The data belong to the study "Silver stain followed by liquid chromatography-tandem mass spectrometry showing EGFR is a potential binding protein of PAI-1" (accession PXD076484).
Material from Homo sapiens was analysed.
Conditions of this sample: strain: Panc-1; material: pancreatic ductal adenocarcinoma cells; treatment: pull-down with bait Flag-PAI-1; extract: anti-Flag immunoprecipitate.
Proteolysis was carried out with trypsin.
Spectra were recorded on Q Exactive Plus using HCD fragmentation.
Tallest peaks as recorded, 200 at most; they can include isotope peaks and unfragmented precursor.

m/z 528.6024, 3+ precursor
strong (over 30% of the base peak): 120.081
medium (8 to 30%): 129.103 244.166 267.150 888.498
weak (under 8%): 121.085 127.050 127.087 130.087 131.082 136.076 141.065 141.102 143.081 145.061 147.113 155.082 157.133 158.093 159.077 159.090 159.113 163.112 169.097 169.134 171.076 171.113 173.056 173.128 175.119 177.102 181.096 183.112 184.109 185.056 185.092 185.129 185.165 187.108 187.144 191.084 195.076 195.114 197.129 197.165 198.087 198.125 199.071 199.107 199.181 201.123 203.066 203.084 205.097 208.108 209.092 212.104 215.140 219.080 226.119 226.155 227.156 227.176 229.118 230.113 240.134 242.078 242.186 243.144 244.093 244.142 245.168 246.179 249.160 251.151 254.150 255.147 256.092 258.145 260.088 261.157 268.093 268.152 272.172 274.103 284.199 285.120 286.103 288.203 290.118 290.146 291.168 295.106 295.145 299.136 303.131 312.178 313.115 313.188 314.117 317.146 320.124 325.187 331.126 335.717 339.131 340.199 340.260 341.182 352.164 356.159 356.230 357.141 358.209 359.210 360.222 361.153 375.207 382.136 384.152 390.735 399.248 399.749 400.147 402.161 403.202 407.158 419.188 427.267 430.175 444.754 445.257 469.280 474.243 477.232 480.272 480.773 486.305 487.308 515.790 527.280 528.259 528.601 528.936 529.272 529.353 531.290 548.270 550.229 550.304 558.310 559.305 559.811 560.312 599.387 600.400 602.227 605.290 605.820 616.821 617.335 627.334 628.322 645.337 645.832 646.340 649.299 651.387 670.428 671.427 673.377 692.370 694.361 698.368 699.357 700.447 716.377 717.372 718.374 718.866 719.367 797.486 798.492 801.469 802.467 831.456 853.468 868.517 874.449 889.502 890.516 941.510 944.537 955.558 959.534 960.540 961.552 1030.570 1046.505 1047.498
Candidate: FFGDSAASMAIKNPK
Reliability: firm, 99%
Monoisotopic mass: 1582.7814 Da; Mass error: +2.5 ppm; Intensity explained: 70%; Backbone bonds with an ion: 14 of 14; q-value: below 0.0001; Protein: Hypoxia up-regulated protein 1 (HYOU1, Q9Y4L1); Protein's organism: Homo sapiens; Order not shown by the fragments: none
Fragment matches: [(120.08, "Imm-F"), (121.09, "Imm-F isotope"), (129.10, "y(1)-H2O"), (130.09, "y(1)-NH3"), (131.08, "internal-SA-CO"), (141.07, "internal-SA-H2O"), (143.08, "internal-AA"), (145.06, "internal-GD-CO"), (147.11, "y(1)"), (157.13, "internal-AI-CO"), (159.08, "internal-SA"), (173.06, "internal-GD"), (177.10, "internal-FG-CO"), (184.11, "internal-NP-CO"), (185.06, "internal-DS-H2O"), (185.13, "internal-AI"), (191.08, "internal-SM-CO"), (203.07, "internal-DS"), (203.08, "internal-MA"), (205.10, "internal-FG"), (212.10, "internal-NP"), (219.08, "internal-SM"), (226.16, "y(2)-H2O"), (227.16, "y(2)-H2O isotope"), (230.11, "internal-SAA"), (242.08, "internal-GDS-H2O"), (242.19, "internal-IK"), (243.14, "internal-KN"), (244.17, "y(2)"), (245.17, "y(2) isotope"), (256.09, "internal-DSA-H2O"), (260.09, "internal-GDS"), (267.15, "a(2)"), (268.15, "a(2) isotope"), (274.10, "internal-DSA"), (290.12, "internal-ASM"), (295.15, "b(2)"), (317.15, "internal-SAAS"), (320.12, "internal-FGD"), (331.13, "internal-GDSA"), (335.72, "y(6)++"), (340.20, "y(3)-H2O"), (341.18, "y(3)-NH3"), (352.16, "b(3)"), (356.23, "internal-IKN"), (358.21, "y(3)"), (359.21, "y(3) isotope"), (361.15, "internal-AASM"), (403.20, "internal-SMAI"), (407.16, "internal-FGDS"), (427.27, "internal-AIKN"), (444.75, "y(8)++"), (445.26, "y(8)++ isotope"), (469.28, "y(4)-NH3"), (480.27, "y(9)++"), (480.77, "y(9)++ isotope"), (486.31, "y(4)"), (487.31, "y(4) isotope"), (515.79, "y(10)++"), (528.60, "prec+++"), (528.94, "prec+++ isotope"), (529.27, "prec+++ 2nd isotope"), (550.30, "y(11)-H2O++"), (559.31, "y(11)++"), (559.81, "y(11)++ isotope"), (560.31, "y(11)++ 2nd isotope"), (599.39, "y(5)"), (605.29, "b(12)-NH3++"), (616.82, "y(12)++"), (645.34, "y(13)++"), (670.43, "y(6)"), (671.43, "y(6) isotope"), (718.87, "y(14)++"), (719.37, "y(14)++ isotope"), (801.47, "y(7)"), (802.47, "y(7) isotope"), (888.50, "y(8)"), (889.50, "y(8) isotope"), (959.53, "y(9)"), (960.54, "y(9) isotope"), (961.55, "y(9) 2nd isotope"), (1030.57, "y(10)")]